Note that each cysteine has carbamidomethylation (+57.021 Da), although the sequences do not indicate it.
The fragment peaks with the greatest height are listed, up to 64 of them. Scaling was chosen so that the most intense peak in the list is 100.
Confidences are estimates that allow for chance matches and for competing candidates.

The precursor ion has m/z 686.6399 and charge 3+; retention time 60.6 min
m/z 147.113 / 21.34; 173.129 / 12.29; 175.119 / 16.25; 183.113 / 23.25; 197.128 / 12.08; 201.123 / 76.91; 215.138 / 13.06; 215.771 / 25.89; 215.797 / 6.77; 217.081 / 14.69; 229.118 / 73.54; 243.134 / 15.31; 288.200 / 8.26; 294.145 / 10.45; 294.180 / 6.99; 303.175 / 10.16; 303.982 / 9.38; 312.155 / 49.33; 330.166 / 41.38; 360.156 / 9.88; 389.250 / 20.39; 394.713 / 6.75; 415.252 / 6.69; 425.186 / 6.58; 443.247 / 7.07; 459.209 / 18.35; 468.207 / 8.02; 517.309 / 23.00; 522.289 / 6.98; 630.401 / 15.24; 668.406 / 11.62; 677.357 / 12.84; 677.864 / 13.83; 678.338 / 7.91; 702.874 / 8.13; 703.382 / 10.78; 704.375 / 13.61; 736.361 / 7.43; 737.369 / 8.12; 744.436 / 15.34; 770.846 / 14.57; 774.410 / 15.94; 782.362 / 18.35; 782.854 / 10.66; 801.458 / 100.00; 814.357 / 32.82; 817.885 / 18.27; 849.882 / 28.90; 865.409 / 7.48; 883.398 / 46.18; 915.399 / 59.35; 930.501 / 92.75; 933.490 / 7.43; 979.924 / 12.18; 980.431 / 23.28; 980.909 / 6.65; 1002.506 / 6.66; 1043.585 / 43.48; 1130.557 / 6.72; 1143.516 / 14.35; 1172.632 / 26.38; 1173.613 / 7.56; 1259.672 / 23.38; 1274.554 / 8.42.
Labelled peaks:
147.113: y1
201.123: a2
229.118: b2
294.145: y2
360.156: b3
425.186: y3
770.846: y13²⁺
782.362: y14-CH4SO²⁺
814.357: y14²⁺
849.882: y15²⁺
883.398: y16-CH4SO²⁺
915.399: y16²⁺
979.924: y17²⁺
980.431: y8-H2O
Interpretation: VEMASGEERAEALEMMM[Oxidation]K
Certainty: medium
Runners-up: VEMASGEERAEALEMM[Oxidation]MK [very low]
Precursor neutral mass: 2056.898 Da
Probably co-isolated: ISELEGNLQTLR (2+), giving y1 175.119, y2 288.200, b3 330.166, y3 389.250, b4 443.247, y4 517.309, y6 744.436, y7 801.458, y8 930.501, y9 1043.585, y10 1172.632

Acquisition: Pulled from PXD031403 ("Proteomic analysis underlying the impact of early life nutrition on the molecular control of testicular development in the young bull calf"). Species: Bos taurus. Experimental condition: material: testes parenchyma. Proteolysis: trypsin. Spectra were acquired by HCD fragmentation; the instrument was Q Exactive.